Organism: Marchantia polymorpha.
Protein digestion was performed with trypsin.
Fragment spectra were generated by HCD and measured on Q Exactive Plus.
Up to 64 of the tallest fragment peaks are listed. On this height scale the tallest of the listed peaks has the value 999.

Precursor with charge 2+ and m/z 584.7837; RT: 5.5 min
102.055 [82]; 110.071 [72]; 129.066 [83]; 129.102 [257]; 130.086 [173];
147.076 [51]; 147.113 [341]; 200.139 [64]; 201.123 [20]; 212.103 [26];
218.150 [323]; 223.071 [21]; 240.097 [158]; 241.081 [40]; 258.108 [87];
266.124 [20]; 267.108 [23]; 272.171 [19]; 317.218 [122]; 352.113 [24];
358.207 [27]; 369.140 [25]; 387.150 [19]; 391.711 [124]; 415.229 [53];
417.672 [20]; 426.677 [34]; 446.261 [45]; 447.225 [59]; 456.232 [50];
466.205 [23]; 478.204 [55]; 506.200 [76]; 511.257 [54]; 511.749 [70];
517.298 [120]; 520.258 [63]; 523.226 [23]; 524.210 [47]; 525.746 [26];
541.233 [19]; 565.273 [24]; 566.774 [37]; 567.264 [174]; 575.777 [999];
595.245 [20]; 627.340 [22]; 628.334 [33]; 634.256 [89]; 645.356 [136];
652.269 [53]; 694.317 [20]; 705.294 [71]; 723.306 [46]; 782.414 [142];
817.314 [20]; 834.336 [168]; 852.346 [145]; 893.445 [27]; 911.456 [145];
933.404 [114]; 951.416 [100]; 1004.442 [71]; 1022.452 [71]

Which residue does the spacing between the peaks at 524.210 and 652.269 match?
The two peaks differ by 128.059; this matches glutamine (Q), residue mass 128.059.

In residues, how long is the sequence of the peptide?
Residues: 10.

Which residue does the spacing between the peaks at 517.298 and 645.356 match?
A difference of 128.058 is observed; it matches glutamine (Q), residue mass 128.059.

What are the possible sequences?
1. EQEHQAEVAK, almost certain, 99%

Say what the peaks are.
precursor-H2O^2 575.78 | y(1) 147.11 | y(2) 218.15 | y(1)-H2O 129.10 | y(1)-NH3 130.09 | b(7)-H2O 834.34 | b(2)-H2O 240.10 | b(7) 852.35 | y(8) 911.46 | y(7) 782.41 | y(6) 645.36 | y(7)^2 391.71 | y(3) 317.22 | y(5) 517.30 | b(8)-H2O 933.40 | b(8) 951.42 | b(5)-H2O 634.26 | b(2) 258.11 | a(1) 102.06 | b(4)-H2O 506.20 | Imm-H 110.07 | b(9)-H2O 1004.44 | b(9) 1022.45 | b(6)-H2O 705.29 | y(9)-NH3^2 511.75 | y(2)-H2O 200.14 | y(9)^2 520.26 | y(8)-H2O^2 447.23 | y(9)-H2O^2 511.26 | b(5) 652.27 | y(8)^2 456.23 | b(4) 524.21 | b(6) 723.31 | y(4) 446.26 | b(2)-NH3 241.08 | b(7)^2 426.68 | y(6)-NH3 628.33 | y(8)-H2O 893.45 | b(3)-H2O 369.14 | int(QEHQ) 523.23 | int(EH) 267.11 | int(EHQA) 466.21 | y(6)-H2O 627.34 | int(HQ) 266.12 | b(7)-H2O^2 417.67 | y(2)-NH3 201.12 | b(3) 387.15